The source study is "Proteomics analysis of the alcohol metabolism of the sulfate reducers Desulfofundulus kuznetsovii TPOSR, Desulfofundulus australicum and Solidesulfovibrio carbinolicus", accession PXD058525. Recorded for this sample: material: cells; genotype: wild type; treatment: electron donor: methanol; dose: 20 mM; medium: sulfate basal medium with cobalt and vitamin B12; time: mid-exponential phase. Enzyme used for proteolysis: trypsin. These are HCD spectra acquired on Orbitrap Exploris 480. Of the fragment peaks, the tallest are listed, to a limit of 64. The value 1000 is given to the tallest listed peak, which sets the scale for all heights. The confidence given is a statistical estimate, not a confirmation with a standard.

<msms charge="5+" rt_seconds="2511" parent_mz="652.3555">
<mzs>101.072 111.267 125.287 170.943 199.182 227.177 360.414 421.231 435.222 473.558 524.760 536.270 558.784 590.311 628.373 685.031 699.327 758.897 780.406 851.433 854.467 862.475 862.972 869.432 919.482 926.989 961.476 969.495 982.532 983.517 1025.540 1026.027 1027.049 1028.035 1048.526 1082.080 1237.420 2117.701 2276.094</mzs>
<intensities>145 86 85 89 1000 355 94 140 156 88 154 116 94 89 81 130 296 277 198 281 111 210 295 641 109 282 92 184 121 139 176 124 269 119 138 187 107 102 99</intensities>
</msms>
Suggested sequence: IILVDHSDLAQSLENLSKGELIGIYDHHK - probable, 90%
Calculated mass: 3256.7092 Da
Precursor mass error: +9.8 ppm
Backbone bonds with an ion: 11 of 28
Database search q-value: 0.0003
Neutral mass: 3256.741 Da
Residues whose order the peaks leave open: L3-Q11, N15-E20, G23-I24, H27-K29
Identified fragments: y(3)+ at 421.231 | y(4)+ at 536.270 | y(5)+ at 699.327 | y(7)+ at 869.432 | y(7)++ at 435.222 | y(8)+ at 982.532 | y(15)++ at 862.475 | y(16)++ at 926.989 | y(17)++ at 983.517 | y(18)++ at 1027.049 | y(18)+++ at 685.031 | b(2)+ at 227.177 | b(20)++ at 1082.080 | y(7)-H2O+ at 851.433 | a(2)+ at 199.182 | imm. Q at 101.072 | y(15)++ isotope at 862.972